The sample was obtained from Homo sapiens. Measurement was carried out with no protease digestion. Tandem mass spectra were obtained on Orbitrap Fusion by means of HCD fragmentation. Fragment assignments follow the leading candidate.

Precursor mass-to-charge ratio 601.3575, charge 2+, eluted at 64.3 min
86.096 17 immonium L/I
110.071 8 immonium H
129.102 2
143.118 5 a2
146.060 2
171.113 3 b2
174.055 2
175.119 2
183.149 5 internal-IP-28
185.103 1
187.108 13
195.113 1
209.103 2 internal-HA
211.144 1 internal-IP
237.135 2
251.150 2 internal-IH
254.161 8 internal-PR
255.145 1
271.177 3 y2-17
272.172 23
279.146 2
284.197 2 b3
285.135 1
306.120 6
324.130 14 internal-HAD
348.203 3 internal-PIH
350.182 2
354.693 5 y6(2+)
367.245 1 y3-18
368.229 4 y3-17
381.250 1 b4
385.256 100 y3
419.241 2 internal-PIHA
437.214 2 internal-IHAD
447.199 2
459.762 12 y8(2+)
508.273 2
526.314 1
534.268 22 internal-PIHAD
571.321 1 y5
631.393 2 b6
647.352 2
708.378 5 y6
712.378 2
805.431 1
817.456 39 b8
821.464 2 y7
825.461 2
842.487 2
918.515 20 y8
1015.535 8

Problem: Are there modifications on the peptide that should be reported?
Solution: Modifications to report: none.

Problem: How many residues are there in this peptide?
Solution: Its length is 11 residues.

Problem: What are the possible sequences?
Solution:
  GLIPIHADPRL, probability 99%

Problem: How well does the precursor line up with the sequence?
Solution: The computed m/z is 601.3562; the error is therefore +2.1 ppm.